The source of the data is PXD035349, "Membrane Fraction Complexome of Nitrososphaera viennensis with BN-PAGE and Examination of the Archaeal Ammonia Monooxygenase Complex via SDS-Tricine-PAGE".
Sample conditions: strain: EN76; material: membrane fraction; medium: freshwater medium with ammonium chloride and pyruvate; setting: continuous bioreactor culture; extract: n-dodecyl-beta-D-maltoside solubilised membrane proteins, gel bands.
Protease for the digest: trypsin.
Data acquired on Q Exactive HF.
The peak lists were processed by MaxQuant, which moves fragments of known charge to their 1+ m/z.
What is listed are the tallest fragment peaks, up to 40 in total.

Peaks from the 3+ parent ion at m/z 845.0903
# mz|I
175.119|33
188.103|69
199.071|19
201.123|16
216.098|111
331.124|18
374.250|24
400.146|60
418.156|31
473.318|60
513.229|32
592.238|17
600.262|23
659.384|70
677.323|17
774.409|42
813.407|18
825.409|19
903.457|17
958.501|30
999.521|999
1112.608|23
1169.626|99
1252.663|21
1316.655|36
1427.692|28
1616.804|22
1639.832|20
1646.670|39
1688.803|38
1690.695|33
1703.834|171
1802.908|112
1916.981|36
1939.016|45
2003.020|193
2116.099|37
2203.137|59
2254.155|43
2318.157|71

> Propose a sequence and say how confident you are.
#1 NTDSLSLVSTAQM(+15.99)GIPQDADVAKR (confidence 0.99)

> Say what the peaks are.
175.12 = y1 | 374.25 = y3 | 473.32 = y4 | 659.38 = y6 | 774.41 = y7 | 999.52 = y9 | 1112.61 = y10 | 1169.63 = y11 | 1316.66 = y12 | 1616.80 = y15 | 1703.83 = y16 | 1802.91 = y17 | 958.50 = y18(2+) | 2003.02 = y19 | 2116.10 = y20 | 2203.14 = y21 | 2318.16 = y22 | 216.10 = b2 | 331.12 = b3 | 418.16 = b4 | 1252.66 = y12-CH4SO | 1427.69 = y13-NH3 | 1639.83 = y16-CH4SO | 1939.02 = y19-CH4SO | 2254.16 = y22-CH4SO | 199.07 = b2-NH3 | 400.15 = b4-H2O | 513.23 = b5-H2O | 600.26 = b6-H2O | 188.10 = a2 | 201.12 = internal SL

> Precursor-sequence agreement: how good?
The m/z should be 845.0903 in theory, so the error is 0.0 ppm.

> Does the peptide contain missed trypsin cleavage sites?
It contains 1, located after K23.

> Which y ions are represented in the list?
y1, y3, y4, y6, y7, y9, y10, y11, y12, y15, y16, y17, y18, y19, y20, y21 and y22.

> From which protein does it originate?
Putative sensor protein (NVIE_001950, A0A060HFL5), residues 63 to 86.